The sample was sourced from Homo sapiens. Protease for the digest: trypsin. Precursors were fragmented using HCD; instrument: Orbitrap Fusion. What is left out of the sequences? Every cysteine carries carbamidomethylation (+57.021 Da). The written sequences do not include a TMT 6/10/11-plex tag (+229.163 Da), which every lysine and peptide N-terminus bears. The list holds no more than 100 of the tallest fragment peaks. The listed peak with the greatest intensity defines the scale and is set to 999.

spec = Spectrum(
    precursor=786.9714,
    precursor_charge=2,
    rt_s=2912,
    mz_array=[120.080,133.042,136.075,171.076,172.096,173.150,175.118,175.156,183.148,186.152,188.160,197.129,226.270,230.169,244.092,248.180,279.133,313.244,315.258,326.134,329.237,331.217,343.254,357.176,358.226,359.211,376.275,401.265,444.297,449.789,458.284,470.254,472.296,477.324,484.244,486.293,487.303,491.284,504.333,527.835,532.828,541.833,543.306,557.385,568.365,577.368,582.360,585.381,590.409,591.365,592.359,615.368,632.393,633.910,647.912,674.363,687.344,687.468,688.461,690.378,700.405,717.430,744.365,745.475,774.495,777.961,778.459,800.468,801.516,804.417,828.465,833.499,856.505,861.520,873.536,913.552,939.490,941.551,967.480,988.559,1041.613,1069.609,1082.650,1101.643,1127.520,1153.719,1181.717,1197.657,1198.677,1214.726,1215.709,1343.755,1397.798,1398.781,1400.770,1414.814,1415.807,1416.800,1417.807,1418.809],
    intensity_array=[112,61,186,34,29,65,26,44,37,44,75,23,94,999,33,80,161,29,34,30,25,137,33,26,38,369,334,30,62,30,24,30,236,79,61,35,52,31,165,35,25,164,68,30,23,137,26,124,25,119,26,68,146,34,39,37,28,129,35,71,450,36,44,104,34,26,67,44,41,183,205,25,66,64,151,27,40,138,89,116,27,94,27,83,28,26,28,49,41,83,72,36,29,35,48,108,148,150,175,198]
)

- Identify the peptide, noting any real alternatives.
    ELLDQLQQK (confidence 99%)

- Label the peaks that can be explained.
  230.169 is tag ion, 700.405 is b4, 359.211 is b1, 376.275 is y1, 472.296 is b2, 828.465 is b5, 504.333 is y2, 873.536 is y5, 632.393 is y3, 941.551 is b6, 331.217 is a1, 585.381 is b3, 988.559 is y6, 745.475 is y4, 1069.609 is b7, 1101.643 is y7, 1214.726 is y8, 615.368 is y3-NH3, 778.459 is precursor-NH3++, 856.505 is y5-NH3, 444.297 is a2, 487.303 is y2-NH3, 1197.657 is b8, 800.468 is a5, 557.385 is a3, 913.552 is a6, 1041.613 is a7, 777.961 is precursor-H2O++, 357.176 is int. LDQ

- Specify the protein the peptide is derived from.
  Dimethyladenosine transferase 2, mitochondrial (TFB2M, Q9H5Q4), residues 287 to 295.